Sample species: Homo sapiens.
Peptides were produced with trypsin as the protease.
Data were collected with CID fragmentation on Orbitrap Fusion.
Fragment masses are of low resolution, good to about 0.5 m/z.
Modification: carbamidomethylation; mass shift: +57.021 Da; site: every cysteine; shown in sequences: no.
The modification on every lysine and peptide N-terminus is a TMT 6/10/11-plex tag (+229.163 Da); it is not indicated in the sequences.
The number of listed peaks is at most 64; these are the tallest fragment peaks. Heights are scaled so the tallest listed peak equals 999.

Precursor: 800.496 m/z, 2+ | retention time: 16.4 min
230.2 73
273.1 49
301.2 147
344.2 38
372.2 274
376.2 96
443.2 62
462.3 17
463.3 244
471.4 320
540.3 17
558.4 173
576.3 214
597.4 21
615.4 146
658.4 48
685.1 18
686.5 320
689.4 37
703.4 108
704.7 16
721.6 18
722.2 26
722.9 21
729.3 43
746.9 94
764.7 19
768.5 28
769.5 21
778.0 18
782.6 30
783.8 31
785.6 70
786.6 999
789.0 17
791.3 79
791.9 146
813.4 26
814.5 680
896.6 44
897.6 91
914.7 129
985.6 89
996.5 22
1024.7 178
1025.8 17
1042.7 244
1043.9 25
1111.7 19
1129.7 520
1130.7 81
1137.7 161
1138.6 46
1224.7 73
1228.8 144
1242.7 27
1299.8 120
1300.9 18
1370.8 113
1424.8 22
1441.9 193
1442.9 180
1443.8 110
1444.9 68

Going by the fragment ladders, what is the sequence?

Precursor record: m/z 800.496 | charge 2+ | neutral mass 1598.977 Da.

y ions read from the C-terminal end; the starting point is water plus a proton (19.018):
y1 376.2: +357.2 = K(+229.16)
y2 463.3: +87.1 = S
y3 576.3: +113.0 = L/I
y4 689.4: +113.1 = L/I
y5 786.6: +97.2 = P
y6 914.7: +128.1 = Q
y7 985.6: +70.9 = A
y8 1042.7: +57.1 = G
y9 1129.7: +87.0 = S
y10 1228.8: +99.1 = V
y11 1299.8: +71.0 = A
Remaining mass between the last y ion and MH+: 300.2 = A with the terminal +229.16

b ions in order from the N-terminus, measured from a proton (1.007):
b1 301.2: +300.2 = A with the terminal +229.16
b2 372.2: +71.0 = A
b3 471.4: +99.2 = V
b4 558.4: +87.0 = S
b5 615.4: +57.0 = G
b6 686.5: +71.1 = A
b7 814.5: +128.0 = Q
b9 1024.7: +210.2 = a gap that fits L/I + P (order open)
b10 1137.7: +113.0 = L/I
b11 1224.7: +87.0 = S
End of the b ladder to MH+ - H2O: 357.3 = K(+229.16)

Calculated mass 1598.976 Da; matched peptide AAVSGAQPILSK. Note that the steps do not separate L from I.

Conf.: firm, 99%
Explained peaks:
273.1 → a1
301.2 → b1
344.2 → a2
372.2 → b2
376.2 → y1
443.2 → a3
463.3 → y2
471.4 → b3
540.3 → b4-H2O
558.4 → b4
576.3 → y3
597.4 → b5-H2O
615.4 → b5
658.4 → a6
686.5 → b6
689.4 → y4
768.5 → y5-H2O
786.6 → y5
814.5 → b7
896.6 → y6-H2O
897.6 → y6-NH3
914.7 → y6
985.6 → y7
1024.7 → b9
1025.8 → b9 13C
1042.7 → y8
1111.7 → y9-H2O
1129.7 → y9
1130.7 → y9 13C
1137.7 → b10
1138.6 → b10 13C
1224.7 → b11
1228.8 → y10
1299.8 → y11
1300.9 → y11 13C